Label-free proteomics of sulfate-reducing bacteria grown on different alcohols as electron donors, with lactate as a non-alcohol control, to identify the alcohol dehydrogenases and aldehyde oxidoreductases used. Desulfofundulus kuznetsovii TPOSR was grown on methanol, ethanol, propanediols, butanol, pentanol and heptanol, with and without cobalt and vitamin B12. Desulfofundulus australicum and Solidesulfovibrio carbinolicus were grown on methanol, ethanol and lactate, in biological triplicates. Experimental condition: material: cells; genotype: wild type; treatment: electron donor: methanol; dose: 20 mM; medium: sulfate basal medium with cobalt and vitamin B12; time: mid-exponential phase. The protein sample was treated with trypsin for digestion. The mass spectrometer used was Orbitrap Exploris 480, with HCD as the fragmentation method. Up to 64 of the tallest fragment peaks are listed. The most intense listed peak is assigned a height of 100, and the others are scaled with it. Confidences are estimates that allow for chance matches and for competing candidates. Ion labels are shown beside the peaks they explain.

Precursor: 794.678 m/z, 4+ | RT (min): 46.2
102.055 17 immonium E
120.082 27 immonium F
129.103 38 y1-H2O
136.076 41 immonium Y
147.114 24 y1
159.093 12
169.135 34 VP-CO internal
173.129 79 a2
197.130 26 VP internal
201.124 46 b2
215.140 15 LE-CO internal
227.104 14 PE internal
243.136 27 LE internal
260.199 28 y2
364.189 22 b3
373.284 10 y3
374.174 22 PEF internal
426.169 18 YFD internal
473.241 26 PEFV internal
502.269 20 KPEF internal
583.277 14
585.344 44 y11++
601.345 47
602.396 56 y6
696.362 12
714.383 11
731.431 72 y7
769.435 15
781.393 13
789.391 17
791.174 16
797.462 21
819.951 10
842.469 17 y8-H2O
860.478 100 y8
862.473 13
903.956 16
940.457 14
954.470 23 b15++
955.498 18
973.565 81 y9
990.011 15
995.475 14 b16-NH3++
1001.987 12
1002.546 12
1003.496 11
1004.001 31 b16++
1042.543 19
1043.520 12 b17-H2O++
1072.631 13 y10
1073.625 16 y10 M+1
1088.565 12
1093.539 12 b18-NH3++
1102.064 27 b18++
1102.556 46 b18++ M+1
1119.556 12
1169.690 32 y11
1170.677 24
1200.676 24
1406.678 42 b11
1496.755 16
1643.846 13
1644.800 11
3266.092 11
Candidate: SIYFDFDKYNIKPEFVPVLEEGTAIIK
Confidence: high
PTMs: none
Molecular formula: C152H227N31O43
Theoretical neutral mass: 3174.6529 Da
Share of listed intensity explained: 73%
Neutral mass: 3174.683 Da
Stretches of unproven order: S1-I2, F4-I11, K12-F15, G22-A24